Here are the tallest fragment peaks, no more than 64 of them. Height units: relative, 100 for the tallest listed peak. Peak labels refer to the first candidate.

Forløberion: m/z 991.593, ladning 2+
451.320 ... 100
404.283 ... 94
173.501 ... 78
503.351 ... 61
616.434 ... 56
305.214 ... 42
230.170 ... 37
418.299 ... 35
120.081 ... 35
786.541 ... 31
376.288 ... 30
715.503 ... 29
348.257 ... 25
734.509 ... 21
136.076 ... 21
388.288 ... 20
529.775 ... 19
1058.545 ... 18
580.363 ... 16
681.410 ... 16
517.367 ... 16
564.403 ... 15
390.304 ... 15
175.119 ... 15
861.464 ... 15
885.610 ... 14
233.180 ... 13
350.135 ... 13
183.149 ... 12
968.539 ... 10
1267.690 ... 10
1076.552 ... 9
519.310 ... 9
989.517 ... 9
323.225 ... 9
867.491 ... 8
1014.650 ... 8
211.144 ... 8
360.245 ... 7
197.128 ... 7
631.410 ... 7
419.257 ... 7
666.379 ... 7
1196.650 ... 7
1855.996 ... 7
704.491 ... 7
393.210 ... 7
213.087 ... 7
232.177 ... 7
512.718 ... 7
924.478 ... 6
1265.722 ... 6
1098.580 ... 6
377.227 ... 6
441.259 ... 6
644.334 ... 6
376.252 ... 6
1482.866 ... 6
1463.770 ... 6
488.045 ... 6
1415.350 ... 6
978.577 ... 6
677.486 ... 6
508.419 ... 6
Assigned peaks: y1 (451.320), y2 (580.363), y3 (681.410), y4 (867.491), y5 (968.539), y7 (1196.650), y8 (1267.690), b1 (404.283), b2 (503.351), b3 (616.434), b4 (715.503), b5 (786.541), b6 (885.610), b7 (1014.650), a1 (376.288), tag ion (305.214)
First choice: (tmtpro)-VVLVAVETWTEK(tmtpro)
Match confidence: secure
Molecular formula: C80[13C]14H154N16[15N]4O25
Calculated monoisotopic mass: 1981.1745 Da
Matched intensity: 46%
Bond coverage: 11 of 11
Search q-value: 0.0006
Precursor neutral mass: 1981.171 Da

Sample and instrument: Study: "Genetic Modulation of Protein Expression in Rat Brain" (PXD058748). Organism: Rattus norvegicus. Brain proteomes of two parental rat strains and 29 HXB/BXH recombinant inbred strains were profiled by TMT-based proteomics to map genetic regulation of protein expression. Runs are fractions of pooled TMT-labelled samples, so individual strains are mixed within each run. Conditions of this sample: material: whole brain. The protease used was trypsin. The peptide ions were fragmented by HCD; the mass spectrometer was Orbitrap Fusion.